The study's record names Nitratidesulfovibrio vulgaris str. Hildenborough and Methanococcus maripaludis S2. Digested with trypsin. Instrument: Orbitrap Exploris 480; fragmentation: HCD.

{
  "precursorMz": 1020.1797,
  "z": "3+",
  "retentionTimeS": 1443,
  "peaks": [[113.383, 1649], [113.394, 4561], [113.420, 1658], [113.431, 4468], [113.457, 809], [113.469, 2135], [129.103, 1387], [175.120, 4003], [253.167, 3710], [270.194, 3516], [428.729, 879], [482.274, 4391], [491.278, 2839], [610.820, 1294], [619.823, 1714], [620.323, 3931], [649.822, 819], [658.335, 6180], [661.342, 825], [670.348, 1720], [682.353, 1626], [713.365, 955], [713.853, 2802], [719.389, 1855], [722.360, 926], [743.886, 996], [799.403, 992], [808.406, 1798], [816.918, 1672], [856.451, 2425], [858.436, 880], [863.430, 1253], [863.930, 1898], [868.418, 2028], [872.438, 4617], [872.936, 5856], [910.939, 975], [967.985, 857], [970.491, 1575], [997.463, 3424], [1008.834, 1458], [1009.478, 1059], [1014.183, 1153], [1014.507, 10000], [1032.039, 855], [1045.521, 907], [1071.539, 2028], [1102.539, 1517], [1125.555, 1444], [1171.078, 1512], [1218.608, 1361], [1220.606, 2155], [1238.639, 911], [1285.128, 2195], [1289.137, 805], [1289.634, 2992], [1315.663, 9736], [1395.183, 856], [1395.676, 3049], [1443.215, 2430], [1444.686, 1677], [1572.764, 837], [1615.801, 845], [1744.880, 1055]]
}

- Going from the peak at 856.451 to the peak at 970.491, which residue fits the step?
  That is a gap of 114.040, so it matches asparagine (N) (residue mass 114.043).

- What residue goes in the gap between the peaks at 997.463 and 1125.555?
  A residue mass of 128.095, that of lysine (K), matches the observed gap of 128.092.

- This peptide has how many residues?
  Its length is 26 residues.

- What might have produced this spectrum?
  IRPDAEGEEKLTFEQPFTNHVEGMKR (very high, 99%)

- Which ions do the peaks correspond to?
  1014.51 p-NH3(3+); 1315.66 y11; 658.34 y11(2+); 872.94 b15(2+) isotope; 872.44 b15(2+); 482.27 b4; 175.12 y1; 620.32 y5; 253.17 b2-NH3; 270.19 b2; 997.46 b9; 491.28 y4; 713.85 y12-NH3(2+); 856.45 y7; 868.42 b8; 1071.54 y9; 863.93 b15-NH3(2+); 719.39 y6; 808.41 b14(2+); 670.35 b12(2+); 619.82 b11(2+); 682.35 b6; 970.49 y8; 1125.56 b10; 1218.61 y10; 610.82 b11-H2O(2+); 863.43 b15-H2O(2+); 1014.18 p-H2O(3+); 743.89 b13(2+); 799.40 b14-H2O(2+); 910.94 y15(2+); 713.37 y12-H2O(2+); 722.36 y12(2+); 1238.64 b11; 428.73 y7(2+); 1615.80 b14; 1572.76 y13; 661.34 b12-H2O(2+); 649.82 y11-NH3(2+); 1289.14 y22(2+)

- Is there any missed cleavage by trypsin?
  2, C-terminal to K10 and K25.

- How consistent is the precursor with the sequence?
  A theoretical m/z of 1020.1732 puts the error at +6.4 ppm.

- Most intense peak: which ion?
  Ion: p-NH3(3+). m/z: 1014.507. Corresponds to the whole peptide after loss of ammonia.